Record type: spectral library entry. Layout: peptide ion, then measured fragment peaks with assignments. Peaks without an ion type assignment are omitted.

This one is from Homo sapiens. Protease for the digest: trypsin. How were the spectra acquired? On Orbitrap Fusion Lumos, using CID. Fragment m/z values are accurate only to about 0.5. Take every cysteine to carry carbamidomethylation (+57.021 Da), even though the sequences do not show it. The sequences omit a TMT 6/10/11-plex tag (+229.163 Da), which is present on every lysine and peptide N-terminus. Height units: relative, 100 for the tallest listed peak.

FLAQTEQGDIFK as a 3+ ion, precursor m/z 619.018
376.27 28 y1+
451.36 14 b6-H2O++
523.40 100 y2+
552.97 11 b8++
601.17 53 b9-H2O++
610.20 18 b9++
661.47 21 a4+
666.96 99 b10++
689.45 8 b4+
740.39 31 b11++ or y11++
901.52 11 b6-H2O+
919.57 8 b6+
1219.64 13 b9+
Estimated confidence: very high, 99%

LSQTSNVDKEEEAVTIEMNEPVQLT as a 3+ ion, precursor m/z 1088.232
557.35 8 y5+
686.40 3 y6+
845.72 4 b11++
910.27 10 b12++
931.44 7 y8+
932.56 4 y8+ 13C
945.81 15 b13++
959.62 2 b7+
995.32 59 b14++
1036.87 40 b15-H2O++
1042.62 6 y9-H2O+
1045.82 27 b15++
1060.53 31 y9+
1061.53 19 y9+ 13C
1093.46 18 b16-H2O++ or b16-NH3++
1102.44 21 b16++
1166.99 34 b17++
1173.71 3 y10+
1174.67 3 y10+ 13C
1232.57 16 b18++
1274.65 12 y11+
1275.62 8 y11+ 13C
1289.57 17 b19++
1354.02 100 b20++
Estimated confidence: very high, 99%